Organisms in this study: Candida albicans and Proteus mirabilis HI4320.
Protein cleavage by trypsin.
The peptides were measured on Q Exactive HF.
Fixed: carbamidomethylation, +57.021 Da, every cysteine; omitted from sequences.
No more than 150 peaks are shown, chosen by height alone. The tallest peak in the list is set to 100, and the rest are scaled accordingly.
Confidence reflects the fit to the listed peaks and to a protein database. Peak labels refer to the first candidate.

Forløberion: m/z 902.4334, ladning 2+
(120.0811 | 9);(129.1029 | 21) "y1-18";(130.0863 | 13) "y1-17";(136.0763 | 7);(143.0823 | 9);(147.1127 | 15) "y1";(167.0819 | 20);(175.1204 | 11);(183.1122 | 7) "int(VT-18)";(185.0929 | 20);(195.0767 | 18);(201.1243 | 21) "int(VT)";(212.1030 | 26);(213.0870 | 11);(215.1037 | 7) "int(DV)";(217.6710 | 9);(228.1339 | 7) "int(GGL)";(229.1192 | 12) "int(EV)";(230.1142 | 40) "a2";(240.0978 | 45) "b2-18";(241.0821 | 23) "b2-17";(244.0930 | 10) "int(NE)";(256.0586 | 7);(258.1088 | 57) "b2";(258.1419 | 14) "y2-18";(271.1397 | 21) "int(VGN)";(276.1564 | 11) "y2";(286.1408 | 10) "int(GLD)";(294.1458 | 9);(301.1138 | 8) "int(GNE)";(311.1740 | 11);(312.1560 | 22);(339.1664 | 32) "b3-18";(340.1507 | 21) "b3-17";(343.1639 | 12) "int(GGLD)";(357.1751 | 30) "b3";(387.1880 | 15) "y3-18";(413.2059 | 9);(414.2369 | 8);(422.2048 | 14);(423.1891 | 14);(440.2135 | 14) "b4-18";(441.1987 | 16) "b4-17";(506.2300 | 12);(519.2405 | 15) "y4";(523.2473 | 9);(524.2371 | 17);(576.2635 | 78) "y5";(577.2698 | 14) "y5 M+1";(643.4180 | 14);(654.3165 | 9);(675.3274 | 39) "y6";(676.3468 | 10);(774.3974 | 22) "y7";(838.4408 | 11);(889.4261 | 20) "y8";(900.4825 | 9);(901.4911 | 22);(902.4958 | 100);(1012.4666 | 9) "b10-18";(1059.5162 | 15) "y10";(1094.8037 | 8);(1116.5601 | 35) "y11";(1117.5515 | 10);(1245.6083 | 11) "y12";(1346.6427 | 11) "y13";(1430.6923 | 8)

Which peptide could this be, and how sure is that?
QEVTTEGGLDVVGNEEK
Estimated confidence: 99%

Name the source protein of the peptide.
Pyridoxine 5'-phosphate synthase (pdxJ, B4F044, Proteus mirabilis), residues 99 to 115.

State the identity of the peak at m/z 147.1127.
The peak at m/z 147.1127 is y1: the last residue (K), charge 1+.

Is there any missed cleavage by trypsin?
None.